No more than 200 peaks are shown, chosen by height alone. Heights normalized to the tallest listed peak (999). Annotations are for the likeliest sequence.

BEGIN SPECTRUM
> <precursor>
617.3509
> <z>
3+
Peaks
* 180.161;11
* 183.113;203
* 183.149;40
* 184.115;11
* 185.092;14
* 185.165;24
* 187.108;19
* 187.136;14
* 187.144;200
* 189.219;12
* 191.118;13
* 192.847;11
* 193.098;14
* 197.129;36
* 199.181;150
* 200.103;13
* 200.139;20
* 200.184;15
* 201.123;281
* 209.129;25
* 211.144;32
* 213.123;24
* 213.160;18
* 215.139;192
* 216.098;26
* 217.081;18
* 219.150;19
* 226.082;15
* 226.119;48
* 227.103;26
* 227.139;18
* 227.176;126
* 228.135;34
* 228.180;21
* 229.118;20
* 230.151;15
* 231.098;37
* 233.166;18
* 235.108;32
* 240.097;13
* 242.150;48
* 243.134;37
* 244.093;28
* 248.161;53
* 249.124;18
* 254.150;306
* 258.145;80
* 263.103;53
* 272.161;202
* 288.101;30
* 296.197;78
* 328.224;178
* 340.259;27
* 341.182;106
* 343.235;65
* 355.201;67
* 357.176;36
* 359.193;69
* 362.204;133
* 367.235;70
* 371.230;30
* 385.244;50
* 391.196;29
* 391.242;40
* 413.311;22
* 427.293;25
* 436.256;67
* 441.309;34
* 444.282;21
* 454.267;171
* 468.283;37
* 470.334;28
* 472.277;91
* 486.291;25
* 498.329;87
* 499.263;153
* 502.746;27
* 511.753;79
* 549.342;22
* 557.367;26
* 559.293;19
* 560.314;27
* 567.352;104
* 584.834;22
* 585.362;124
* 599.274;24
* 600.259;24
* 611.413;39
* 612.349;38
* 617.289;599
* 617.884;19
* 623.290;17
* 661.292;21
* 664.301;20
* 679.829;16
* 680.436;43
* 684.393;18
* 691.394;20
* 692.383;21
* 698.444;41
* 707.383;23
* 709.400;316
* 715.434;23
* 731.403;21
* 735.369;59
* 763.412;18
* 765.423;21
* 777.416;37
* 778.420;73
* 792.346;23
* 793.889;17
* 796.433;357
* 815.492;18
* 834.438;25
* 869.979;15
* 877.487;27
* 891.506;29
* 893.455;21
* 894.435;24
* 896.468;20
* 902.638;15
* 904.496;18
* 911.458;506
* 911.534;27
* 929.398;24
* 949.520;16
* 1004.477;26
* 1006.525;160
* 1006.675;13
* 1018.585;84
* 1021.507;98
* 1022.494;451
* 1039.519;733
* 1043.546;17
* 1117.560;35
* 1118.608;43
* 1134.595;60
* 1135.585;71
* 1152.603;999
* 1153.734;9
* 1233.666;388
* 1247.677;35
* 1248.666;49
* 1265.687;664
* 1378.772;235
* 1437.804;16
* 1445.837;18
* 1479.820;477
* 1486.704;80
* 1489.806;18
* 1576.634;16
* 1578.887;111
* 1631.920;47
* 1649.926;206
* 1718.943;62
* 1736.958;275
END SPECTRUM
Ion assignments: 248.161 = y2, 362.204 = y3, 499.263 = y4, 612.349 = y5, 709.400 = y6, 355.201 = y6(2+), 796.433 = y7, 911.458 = y8, 1039.519 = y9, 1152.603 = y10, 1265.687 = y11, 1378.772 = y12, 1479.820 = y13, 1578.887 = y14, 1649.926 = y15, 1736.958 = y16, 201.123 = b2, 272.161 = b3, 371.230 = b4, 472.277 = b5, 585.362 = b6, 698.444 = b7, 230.151 = y2-18, 691.394 = y6-18, 778.420 = y7-18, 893.455 = y8-18, 894.435 = y8-17, 1021.507 = y9-18, 1022.494 = y9-17, 511.753 = y9-17(2+), 1134.595 = y10-18, 1135.585 = y10-17, 1247.677 = y11-18, 1248.666 = y11-17, 731.403 = y13-18(2+), 1631.920 = y15-18, 1718.943 = y16-18, 183.113 = b2-18, 254.150 = b3-18, 454.267 = b5-18, 567.352 = b6-18, 680.436 = b7-18, 343.235 = a4, 444.282 = a5, 557.367 = a6, 183.149 = int. PL-28, 185.092 = int. SP, 187.144 = int. TL-28, 197.129 = int. TL-18, 199.181 = int. LL-28, 211.144 = int. PL, 215.139 = int. TL, 216.098 = int. NT, 227.176 = int. LL, 242.150 = int. IQ, 244.093 = int. QD, 258.145 = int. SAV, 328.224 = int. TLL, 340.259 = int. LLI, 357.176 = int. IQD, 359.193 = int. SAVT, 385.244 = int. AVTL, 427.293 = int. VTLL, 441.309 = int. TLLI, 184.115 = b2-18 13C, 200.184 = int. LL-28 13C, 228.180 = int. LL 13C
Candidates, best first: {"ISAVTLLIQDSPLHNTK": 0.99}
Modifications: none; Chemical formula: C82H140N22O26; Precursor mass error: -0.0 ppm; Intensity explained: 73%; Backbone bonds with an ion: 15 of 16; Organism: Saccharomyces cerevisiae; Observed mass: 1849.031 Da

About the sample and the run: This one is from Saccharomyces cerevisiae. Sample conditions: material: affinity pull-down eluate. Protease for the digest: trypsin. The measurements were made on Orbitrap Fusion Lumos. The software merged each recognised isotope cluster into one peak at charge 1.